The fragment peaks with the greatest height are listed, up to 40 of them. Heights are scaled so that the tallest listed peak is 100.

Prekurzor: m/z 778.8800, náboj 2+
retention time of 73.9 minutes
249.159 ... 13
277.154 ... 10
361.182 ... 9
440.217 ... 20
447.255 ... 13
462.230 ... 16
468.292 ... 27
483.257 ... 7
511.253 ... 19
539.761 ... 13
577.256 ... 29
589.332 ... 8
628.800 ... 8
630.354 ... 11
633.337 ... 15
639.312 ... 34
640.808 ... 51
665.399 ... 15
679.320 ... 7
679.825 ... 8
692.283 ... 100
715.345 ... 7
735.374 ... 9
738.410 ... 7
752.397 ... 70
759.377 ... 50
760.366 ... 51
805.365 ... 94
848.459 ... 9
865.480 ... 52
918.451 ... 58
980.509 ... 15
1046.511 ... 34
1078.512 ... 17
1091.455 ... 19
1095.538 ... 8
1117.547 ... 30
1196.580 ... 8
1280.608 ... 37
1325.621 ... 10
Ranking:
1. YIYAQLIDDTEGR | confident
Elemental formula: C69H105N17O24
Theoretical neutral mass: 1555.7518 Da
Mass error: -4.1 ppm
Intensity explained: 74%
Measured neutral mass: 1555.745 Da
Residues the ladder does not order: Y1-I2, G12-R13
Fragment ions:
249.159 ... 13 = a2
277.154 ... 10 = b2
361.182 ... 9 = y3
440.217 ... 20 = b3
447.255 ... 13 = unassigned
462.230 ... 16 = y4
468.292 ... 27 = unassigned
483.257 ... 7 = a4
511.253 ... 19 = b4
539.761 ... 13 = unassigned
577.256 ... 29 = y5
589.332 ... 8 = unassigned
628.800 ... 8 = unassigned
630.354 ... 11 = unassigned
633.337 ... 15 = unassigned
639.312 ... 34 = b5
640.808 ... 51 = y11²⁺
665.399 ... 15 = unassigned
679.320 ... 7 = unassigned
679.825 ... 8 = unassigned
692.283 ... 100 = y6
715.345 ... 7 = unassigned
735.374 ... 9 = b6-NH3
738.410 ... 7 = unassigned
752.397 ... 70 = b6
759.377 ... 50 = unassigned
760.366 ... 51 = unassigned
805.365 ... 94 = y7
848.459 ... 9 = b7-NH3
865.480 ... 52 = b7
918.451 ... 58 = y8
980.509 ... 15 = b8
1046.511 ... 34 = y9
1078.512 ... 17 = b9-NH3
1091.455 ... 19 = unassigned
1095.538 ... 8 = b9
1117.547 ... 30 = y10
1196.580 ... 8 = b10
1280.608 ... 37 = y11
1325.621 ... 10 = b11

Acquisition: Digestion enzyme: trypsin. Fragment spectra were generated by CID and measured on LTQ Orbitrap Velos.